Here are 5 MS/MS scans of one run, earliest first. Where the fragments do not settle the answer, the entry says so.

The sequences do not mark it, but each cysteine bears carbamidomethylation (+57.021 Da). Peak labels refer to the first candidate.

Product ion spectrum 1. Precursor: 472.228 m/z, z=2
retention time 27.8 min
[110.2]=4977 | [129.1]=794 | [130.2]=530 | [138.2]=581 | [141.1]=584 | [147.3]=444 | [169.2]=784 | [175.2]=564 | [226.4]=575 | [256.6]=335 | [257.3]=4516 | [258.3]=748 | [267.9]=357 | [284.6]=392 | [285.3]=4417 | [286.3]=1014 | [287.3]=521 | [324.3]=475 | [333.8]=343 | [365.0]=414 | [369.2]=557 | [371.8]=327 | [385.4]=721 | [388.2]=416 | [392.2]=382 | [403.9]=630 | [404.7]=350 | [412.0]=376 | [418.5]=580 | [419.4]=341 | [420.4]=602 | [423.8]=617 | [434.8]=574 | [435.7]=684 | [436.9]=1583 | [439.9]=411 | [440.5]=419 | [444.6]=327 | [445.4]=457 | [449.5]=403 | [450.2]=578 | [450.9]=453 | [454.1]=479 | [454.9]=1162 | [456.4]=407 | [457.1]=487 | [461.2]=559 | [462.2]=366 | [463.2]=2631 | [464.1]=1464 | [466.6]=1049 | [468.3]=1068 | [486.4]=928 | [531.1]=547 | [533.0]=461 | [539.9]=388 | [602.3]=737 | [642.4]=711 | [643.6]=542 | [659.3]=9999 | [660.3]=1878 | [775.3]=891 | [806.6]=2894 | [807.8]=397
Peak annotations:
y1 +R: 175.2
y6: 602.3
y7 +G: 659.3
y8 +F: 806.6
b2 +HF: 285.3
y7-NH3: 642.4
b3-H2O: 324.3
a2: 257.3
precursor-H2O++: 463.2
y7 M+1: 660.3
Candidate: HFGAGGNQR
Probability: 0.70
Lower-ranked matches: nothing close

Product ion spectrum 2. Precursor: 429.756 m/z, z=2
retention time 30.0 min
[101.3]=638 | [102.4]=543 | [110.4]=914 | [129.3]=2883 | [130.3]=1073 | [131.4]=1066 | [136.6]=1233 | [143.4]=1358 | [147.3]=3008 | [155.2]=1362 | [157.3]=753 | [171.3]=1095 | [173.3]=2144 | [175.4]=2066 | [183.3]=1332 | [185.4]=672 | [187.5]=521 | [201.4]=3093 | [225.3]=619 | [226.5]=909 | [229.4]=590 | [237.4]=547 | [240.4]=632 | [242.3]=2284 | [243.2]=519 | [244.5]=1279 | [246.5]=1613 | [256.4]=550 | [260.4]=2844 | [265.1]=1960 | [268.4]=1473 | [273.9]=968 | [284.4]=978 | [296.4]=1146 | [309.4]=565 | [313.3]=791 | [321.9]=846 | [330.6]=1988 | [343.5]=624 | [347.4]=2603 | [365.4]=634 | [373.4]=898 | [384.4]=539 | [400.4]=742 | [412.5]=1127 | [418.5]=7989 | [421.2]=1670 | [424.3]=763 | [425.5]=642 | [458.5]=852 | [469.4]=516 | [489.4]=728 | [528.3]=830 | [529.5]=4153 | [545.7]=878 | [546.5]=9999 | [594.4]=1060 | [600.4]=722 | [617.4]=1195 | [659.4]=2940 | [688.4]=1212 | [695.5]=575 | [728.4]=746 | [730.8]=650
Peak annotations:
y1 +K: 147.3
y2 +L: 260.4
y3 +S: 347.4
y6 +AAG: 546.5
y6++: 273.9
y7 +A: 617.4
y7++: 309.4
y8 +A: 688.4
b2 +AV: 171.3
b3 +A: 242.3
b4 +A: 313.3
b5 +A: 384.4
y1-H2O: 129.3
y6-NH3: 529.5
y7-NH3: 600.4
precursor-H2O++: 421.2
Candidate: AVAAAAGSLK
Probability: 0.55
Lower-ranked matches: QLAAKEAK [0.20]
Different peptides fit this precursor.

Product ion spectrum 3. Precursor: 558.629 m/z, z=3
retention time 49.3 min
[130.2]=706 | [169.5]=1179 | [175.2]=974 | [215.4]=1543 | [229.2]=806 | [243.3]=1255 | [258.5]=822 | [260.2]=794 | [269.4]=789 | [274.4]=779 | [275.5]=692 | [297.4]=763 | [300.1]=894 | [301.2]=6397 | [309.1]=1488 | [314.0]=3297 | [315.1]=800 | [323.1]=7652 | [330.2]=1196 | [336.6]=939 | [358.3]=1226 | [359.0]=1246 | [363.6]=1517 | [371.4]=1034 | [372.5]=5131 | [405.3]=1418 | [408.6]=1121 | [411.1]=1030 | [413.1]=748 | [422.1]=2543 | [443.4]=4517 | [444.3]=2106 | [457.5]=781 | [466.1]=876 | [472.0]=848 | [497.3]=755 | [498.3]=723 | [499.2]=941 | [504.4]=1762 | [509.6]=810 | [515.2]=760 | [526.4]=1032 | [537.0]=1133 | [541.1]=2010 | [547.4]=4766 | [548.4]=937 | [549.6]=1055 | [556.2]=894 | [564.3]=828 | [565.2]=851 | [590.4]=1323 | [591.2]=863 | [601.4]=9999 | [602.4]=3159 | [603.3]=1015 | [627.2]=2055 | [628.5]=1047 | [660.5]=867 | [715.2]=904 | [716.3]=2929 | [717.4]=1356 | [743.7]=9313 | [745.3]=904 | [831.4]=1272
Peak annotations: nothing assigned
Candidate: no confident match

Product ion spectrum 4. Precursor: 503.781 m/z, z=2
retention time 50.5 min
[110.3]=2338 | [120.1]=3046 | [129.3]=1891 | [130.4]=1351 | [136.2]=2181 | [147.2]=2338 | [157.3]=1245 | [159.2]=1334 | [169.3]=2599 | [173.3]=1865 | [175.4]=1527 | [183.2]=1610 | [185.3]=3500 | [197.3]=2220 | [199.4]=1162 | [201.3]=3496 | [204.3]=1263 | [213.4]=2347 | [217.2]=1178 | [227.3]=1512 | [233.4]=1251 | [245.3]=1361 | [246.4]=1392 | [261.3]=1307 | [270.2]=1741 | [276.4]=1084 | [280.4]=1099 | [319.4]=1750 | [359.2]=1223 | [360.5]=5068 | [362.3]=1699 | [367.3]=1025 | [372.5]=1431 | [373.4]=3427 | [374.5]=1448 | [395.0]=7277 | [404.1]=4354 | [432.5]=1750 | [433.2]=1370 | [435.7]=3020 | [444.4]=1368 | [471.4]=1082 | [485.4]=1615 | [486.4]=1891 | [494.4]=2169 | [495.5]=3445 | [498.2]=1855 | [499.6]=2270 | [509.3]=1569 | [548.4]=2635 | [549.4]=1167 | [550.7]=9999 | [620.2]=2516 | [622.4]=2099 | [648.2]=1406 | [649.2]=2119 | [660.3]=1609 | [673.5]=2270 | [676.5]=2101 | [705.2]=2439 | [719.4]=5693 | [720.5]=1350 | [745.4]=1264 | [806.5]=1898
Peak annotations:
y1 +K: 147.2
y3 +NT: 362.3
y4 +F: 509.3
y5 +L: 622.4
y6 +P: 719.4
y6++: 360.5
y7 +S: 806.5
y7++: 404.1
b2 +IS: 201.3
b5 +SPL: 498.2
b2-H2O: 183.2
b3-H2O: 270.2
b4-H2O: 367.3
a2: 173.3
imm. F: 120.1
y6 M+1: 720.5
Candidate: ISSPLFNTK
Probability: 0.85
Lower-ranked matches: nothing close
Bonds covered: 6 of 8
Protein match: UDP-N-acetylglucosamine--peptide N-acetylglucosaminyltransferase 110 kDa subunit (Ogt, Q8CGY8)
Species: Mus musculus

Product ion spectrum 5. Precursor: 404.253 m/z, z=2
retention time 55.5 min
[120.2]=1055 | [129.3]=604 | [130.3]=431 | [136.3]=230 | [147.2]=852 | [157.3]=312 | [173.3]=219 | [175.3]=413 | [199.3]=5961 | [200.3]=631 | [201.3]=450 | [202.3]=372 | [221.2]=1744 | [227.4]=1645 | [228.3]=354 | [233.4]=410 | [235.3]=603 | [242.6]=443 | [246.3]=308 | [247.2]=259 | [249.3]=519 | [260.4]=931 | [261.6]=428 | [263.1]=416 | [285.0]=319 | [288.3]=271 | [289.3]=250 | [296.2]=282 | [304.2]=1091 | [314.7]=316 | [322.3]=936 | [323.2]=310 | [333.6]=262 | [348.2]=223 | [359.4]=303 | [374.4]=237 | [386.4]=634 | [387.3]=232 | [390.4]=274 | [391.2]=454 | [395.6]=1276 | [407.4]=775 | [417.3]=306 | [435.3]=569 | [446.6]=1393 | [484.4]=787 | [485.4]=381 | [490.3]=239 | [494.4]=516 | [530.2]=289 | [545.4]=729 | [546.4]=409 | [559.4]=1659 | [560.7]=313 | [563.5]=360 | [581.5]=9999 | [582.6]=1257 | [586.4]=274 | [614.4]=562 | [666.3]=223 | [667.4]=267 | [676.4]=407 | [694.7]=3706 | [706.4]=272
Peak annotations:
y1 +K: 147.2
y2 +L: 260.4
y3 +F: 407.4
y4 +S: 494.4
y5 +S: 581.5
y6 +L: 694.7
b2 +LL: 227.4
y1-H2O: 129.3
y3-NH3: 390.4
y5-H2O: 563.5
b3-H2O: 296.2
a2: 199.3
precursor-H2O++: 395.6
imm. F: 120.2
y5 M+1: 582.6
Candidate: LLSSFLK
Probability: 0.55
Lower-ranked matches: LISSFLK [0.30]
The I/L forms fit the peaks equally well.

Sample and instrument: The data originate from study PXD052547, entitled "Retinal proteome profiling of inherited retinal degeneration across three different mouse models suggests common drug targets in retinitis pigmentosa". Species: Mus musculus. Recorded for this sample: material: retina; genotype: RhoP23H/WT heterozygous; health: retinitis pigmentosa model (autosomal dominant). Proteins were proteolysed with trypsin. Tandem mass spectra were obtained on Orbitrap Fusion Lumos by means of HCD fragmentation. The fragment scans are low resolution (about ±0.5 m/z).